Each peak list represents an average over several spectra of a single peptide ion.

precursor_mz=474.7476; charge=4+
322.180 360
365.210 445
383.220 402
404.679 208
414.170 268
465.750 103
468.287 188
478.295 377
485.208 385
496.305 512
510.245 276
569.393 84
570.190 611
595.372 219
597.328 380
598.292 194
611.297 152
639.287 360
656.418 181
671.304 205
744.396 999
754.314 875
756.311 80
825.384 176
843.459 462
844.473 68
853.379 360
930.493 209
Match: AIHMGEDVLSVFEHAIK
Match confidence: 99%
Competing matches: -
Modifications: none
Formula: C85H134N22O25S
Theoretical neutral mass: 1894.9611 Da
Share of listed intensity explained: 61%
Order taken from the database: A1-H3, M4-G5, H14-K17
Peak labels: 322.180 b3 | 414.170 internal FEH | 465.750 y8^2+ | 468.287 y4 | 485.208 internal FEHA | 510.245 b5 | 597.328 y5 | 611.297 a6 | 639.287 b6 | 744.396 y6 | 754.314 b7 | 825.384 a8 | 843.459 y7 | 844.473 y7 iso1 | 853.379 b8 | 930.493 y8

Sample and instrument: The analysed material came from Zea mays. The technique used to fragment the peptides was CID.